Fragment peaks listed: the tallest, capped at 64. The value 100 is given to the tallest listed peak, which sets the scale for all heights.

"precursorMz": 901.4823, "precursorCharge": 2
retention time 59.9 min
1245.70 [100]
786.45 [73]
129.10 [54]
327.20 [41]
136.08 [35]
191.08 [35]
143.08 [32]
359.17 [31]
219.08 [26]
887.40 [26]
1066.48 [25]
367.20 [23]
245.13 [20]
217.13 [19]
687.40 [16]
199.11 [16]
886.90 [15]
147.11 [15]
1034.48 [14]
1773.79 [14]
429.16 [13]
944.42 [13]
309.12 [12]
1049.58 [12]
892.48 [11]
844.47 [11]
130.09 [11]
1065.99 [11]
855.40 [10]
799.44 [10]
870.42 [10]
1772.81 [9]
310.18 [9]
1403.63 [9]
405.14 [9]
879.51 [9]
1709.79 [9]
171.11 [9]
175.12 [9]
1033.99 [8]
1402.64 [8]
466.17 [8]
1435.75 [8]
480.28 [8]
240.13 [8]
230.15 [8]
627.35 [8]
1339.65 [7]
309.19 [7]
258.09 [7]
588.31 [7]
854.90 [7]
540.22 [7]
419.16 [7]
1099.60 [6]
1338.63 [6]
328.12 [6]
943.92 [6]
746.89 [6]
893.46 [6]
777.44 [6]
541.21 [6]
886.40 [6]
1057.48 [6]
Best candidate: DDPTKPVHLTAFIGYK
Posterior probability: 99%
Also possible: none close
Mods: none; Molecular formula: C84H128N20O24; Precursor error: +5.0 ppm; Intensity explained: 48%; Bonds covered: 11 of 15; Protein match: 60S ribosomal protein L3 (A0A7M7HF12); Location: 22-37; Organism: Nasonia vitripennis; Observed mass: 1800.950 Da; Order not fixed by the main ion series: P6-V7, H8-L9, T10-A11
Peaks accounted for: 147.11 = y1 +K | 310.18 = y2 +Y | 367.20 = y3 +G | 480.28 = y4 +I | 627.35 = y5 +F | 799.44 = y7 +TA | 1049.58 = y9 +HL | 1245.70 = y11 +PV | 687.40 = y12^2+ +K | 786.45 = y14^2+ +PT | 328.12 = b3 +DDP | 429.16 = b4 +T | 588.31 = b11^2+ | 1435.75 = b13 +FI | 746.89 = b14^2+ +G | 129.10 = y1-H2O | 130.09 = y1-NH3 | 777.44 = y14-H2O^2+ | 892.48 = precursor-H2O^2+ | 309.19 = internal-PTK-H2O | 327.20 = internal-PTK | 136.08 = Imm-Y

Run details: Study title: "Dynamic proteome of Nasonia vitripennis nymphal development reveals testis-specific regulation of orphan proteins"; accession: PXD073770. The sample originates from Nasonia vitripennis. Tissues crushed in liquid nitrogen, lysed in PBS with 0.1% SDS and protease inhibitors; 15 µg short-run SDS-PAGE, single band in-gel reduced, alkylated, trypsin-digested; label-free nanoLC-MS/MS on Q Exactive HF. Proteins were proteolysed with trypsin. Instrument of acquisition: Q Exactive HF.